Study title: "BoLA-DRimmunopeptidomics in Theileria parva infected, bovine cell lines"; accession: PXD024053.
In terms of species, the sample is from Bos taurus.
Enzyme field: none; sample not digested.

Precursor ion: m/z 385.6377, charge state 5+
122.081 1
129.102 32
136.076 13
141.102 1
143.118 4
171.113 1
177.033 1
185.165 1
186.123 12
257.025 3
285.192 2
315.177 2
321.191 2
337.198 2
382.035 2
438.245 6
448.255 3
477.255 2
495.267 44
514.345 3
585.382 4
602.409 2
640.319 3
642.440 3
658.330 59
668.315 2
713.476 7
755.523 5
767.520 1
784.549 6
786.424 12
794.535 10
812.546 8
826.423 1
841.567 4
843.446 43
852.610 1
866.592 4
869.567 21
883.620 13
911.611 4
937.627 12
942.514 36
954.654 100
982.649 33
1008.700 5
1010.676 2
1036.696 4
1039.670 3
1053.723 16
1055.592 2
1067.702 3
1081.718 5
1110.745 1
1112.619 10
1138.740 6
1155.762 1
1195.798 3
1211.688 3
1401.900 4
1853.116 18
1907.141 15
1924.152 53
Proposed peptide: AKRTKKVGIVGKYGTRY-[-0.9840] (high, 99%)
Elemental formula: C87H150N28O21
Calculated mass: 1923.1530 Da
Share of listed intensity explained: 81%
Bonds covered: 12 of 16
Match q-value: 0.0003
Observed mass: 1923.152 Da
Residues whose order the peaks leave open: K2-K5, R16-Y17
Peak identities: 136.076 is immonium Y | 143.118 is internal GI-CO | 171.113 is internal GI | 186.123 is internal GK | 285.192 is internal KVG | 315.177 is internal GTR | 337.198 is y2 | 382.035 is precursor-H2O^5 | 438.245 is y3 | 448.255 is internal VGKY | 477.255 is y4-H2O | 495.267 is y4 | 514.345 is internal KRTK | 585.382 is b5 | 640.319 is y5-H2O | 658.330 is y5 | 713.476 is b6 | 784.549 is a7 | 786.424 is y6 | 794.535 is b7-H2O | 812.546 is b7 | 826.423 is y7-NH3 | 841.567 is a8 | 843.446 is y7 | 869.567 is b8 | 942.514 is y8 | 954.654 is a9 | 982.649 is b9 | 1053.723 is a10 | 1055.592 is y9 | 1081.718 is b10 | 1110.745 is a11 | 1112.619 is y10 | 1138.740 is b11 | 1211.688 is y11 | 1853.116 is y16 | 1924.152 is precursor